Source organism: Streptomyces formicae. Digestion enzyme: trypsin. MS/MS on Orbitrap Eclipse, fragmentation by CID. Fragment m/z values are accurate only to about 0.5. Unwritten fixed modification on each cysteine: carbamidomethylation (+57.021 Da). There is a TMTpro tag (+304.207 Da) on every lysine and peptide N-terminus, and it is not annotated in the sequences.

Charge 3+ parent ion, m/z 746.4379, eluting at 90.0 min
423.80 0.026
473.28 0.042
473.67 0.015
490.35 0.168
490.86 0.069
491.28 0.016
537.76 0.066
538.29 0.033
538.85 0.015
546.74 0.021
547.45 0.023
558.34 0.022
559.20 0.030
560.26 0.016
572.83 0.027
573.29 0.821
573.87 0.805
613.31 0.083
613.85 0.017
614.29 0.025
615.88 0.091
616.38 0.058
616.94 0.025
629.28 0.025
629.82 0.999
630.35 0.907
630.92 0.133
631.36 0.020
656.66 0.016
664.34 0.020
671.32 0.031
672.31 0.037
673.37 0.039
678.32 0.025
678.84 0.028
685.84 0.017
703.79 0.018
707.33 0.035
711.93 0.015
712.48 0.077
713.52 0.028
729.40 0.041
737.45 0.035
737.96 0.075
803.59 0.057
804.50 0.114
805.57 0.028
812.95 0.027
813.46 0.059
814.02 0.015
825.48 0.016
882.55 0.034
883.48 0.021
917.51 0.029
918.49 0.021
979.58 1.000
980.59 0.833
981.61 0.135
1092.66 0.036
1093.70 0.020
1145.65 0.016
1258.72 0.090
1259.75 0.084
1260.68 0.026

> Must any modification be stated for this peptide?
No, none to report.

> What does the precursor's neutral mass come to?
2236.292 Da; that is (m/z − 1.00728) times 3.

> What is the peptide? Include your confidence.
HYIGAVEAIPGIVPLVER (prob. 99%)

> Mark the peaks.
613.31 = y5, 712.48 = y6, 882.55 = y8, 979.58 = y9, 490.35 = y9^2+, 1092.66 = y10, 546.74 = y10^2+, 423.80 = b5^2+, 473.28 = b6^2+, 573.29 = b8^2+, 1258.72 = b9, 629.82 = b9^2+, 812.95 = b13^2+, 713.52 = y6 iso1, 883.48 = y8 iso1, 1093.70 = y10 iso1, 1259.75 = b9 iso1

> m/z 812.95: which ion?
m/z 812.95 is assigned as b13^2+, that is, the first 13 residues (HYIGAVEAIPGIV), charge 2+.

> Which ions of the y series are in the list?
y5, y6, y8, y9 and y10.

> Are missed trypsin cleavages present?
No missed cleavages.